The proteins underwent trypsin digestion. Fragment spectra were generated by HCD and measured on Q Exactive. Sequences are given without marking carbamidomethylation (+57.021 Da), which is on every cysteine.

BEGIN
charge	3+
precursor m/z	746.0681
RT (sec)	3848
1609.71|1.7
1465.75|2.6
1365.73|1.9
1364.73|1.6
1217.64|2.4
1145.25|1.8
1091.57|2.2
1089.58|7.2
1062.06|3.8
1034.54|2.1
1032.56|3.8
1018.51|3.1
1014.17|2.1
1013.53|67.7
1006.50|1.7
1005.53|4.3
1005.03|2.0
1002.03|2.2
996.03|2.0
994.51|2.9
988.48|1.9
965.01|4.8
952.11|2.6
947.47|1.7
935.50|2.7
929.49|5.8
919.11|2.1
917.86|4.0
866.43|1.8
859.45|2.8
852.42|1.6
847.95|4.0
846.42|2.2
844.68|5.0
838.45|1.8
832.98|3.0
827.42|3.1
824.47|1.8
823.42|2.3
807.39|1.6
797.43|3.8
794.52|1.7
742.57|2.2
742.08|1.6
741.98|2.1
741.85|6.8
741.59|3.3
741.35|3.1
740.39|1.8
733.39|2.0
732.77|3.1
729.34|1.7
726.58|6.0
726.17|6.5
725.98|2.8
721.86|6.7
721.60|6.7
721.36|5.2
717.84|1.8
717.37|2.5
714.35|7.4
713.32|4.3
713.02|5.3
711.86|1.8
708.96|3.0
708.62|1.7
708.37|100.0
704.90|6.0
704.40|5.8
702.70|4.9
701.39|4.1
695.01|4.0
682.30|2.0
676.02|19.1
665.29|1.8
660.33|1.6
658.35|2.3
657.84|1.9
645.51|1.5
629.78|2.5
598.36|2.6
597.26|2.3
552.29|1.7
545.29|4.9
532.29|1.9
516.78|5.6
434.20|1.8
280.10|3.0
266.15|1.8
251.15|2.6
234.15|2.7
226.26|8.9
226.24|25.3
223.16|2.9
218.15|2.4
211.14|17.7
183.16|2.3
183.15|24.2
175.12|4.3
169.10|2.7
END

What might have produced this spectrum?
IPPAYTKTFQGPPHGIQVER
Certainty: firm, 99%
Other possibilities: none

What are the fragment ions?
[(175.12, "y1"), (183.15, "a2"), (211.14, "b2"), (266.15, "y4++"), (434.20, "int. TFQG"), (516.78, "y9++"), (545.29, "y10++"), (676.02, "y18+++"), (701.39, "y6"), (708.37, "y19+++"), (733.39, "y13++"), (740.39, "precursor-NH3+++"), (797.43, "y14++"), (838.45, "y7"), (847.95, "y15++"), (929.49, "y16++"), (935.50, "y8"), (965.01, "y17++"), (1005.03, "y18-NH3++"), (1005.53, "y18-NH3++ M+1"), (1013.53, "y18++"), (1032.56, "y9"), (1062.06, "y19++"), (1089.58, "y10"), (1217.64, "y11"), (1364.73, "y12"), (1365.73, "y12 M+1"), (1465.75, "y13")]